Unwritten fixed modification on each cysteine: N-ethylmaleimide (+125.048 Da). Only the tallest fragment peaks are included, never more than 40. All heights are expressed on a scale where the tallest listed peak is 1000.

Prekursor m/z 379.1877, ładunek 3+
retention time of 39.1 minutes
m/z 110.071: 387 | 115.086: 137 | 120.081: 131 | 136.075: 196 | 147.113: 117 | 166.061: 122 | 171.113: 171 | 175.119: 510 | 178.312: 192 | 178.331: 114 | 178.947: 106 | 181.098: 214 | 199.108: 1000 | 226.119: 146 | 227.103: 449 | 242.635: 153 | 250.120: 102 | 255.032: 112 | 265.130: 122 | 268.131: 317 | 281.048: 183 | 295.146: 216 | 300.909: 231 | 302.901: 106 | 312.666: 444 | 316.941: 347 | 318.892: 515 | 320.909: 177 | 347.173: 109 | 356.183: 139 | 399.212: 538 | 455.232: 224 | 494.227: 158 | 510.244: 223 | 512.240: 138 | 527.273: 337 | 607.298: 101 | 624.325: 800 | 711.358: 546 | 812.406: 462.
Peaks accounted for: y1 +R = 175.119, y3 +SH = 399.212, y4 +Q = 527.273, y5 +P = 624.325, y5^2+ = 312.666, y6 +S = 711.358, y6^2+ = 356.183, y7 +T = 812.406, y8^2+ +P = 455.232, b2 +PE = 227.103, b5 +PTS = 512.240, y4-NH3 = 510.244, y5-NH3 = 607.298, y6-H2O^2+ = 347.173, b5-H2O = 494.227, a2 = 199.108, internal PQ = 226.119, immonium H = 110.071
Assignment: PEPTSPQSHR
Estimated probability: 99%
Formula: C47H74N16O17
Precursor error: -0.5 ppm
Intensity explained: 62%
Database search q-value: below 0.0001
Neutral mass: 1134.541 Da
Cleavage: one end was not made by the enzyme

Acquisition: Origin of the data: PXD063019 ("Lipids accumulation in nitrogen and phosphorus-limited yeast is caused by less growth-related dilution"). The study's record names Yarrowia lipolytica and Rhodotorula toruloides. Experimental condition: strain: IFO0880; material: cells; method: label-free data-dependent acquisition, Orbitrap Fusion Lumos. Cleaved with trypsin. The experiment used HCD for fragmentation.